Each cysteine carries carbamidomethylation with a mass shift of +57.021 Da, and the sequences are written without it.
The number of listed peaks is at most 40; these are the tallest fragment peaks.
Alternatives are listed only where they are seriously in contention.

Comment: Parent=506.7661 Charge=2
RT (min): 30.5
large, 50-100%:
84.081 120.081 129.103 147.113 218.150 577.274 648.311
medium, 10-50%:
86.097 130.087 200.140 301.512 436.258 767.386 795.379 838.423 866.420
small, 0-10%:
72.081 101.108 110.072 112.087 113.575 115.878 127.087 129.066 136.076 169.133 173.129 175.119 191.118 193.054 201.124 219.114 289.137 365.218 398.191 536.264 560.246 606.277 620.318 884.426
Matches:
1) RASFDAFAK 0.99
Chemical formula: C46H69N13O13
Precursor error: +3.8 ppm
Bond coverage: 4 of 8
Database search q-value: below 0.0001
Taxon: Streptomyces peucetius
Order taken from the database: R1-D5
Peak identities:
  84.081 immonium K-NH3
  101.108 immonium K
  112.087 immonium R-NH3
  120.081 immonium F
  129.103 y1-H2O
  130.087 y1-NH3
  147.113 y1
  191.118 int(AF-CO)
  200.140 y2-H2O
  201.124 y2-NH3
  218.150 y2
  219.114 int(AF)
  289.137 b5²⁺
  365.218 y3
  398.191 b7²⁺
  436.258 y4
  560.246 b5-NH3
  577.274 b5
  620.318 a6
  648.311 b6
  767.386 a7
  795.379 b7
  838.423 a8
  866.420 b8

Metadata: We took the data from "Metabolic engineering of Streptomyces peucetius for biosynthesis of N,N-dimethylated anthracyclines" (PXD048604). The sample derives from Streptomyces peucetius subsp. caesius. Cleavage enzyme: trypsin. Fragmentation was carried out by HCD, with Q Exactive HF as the instrument.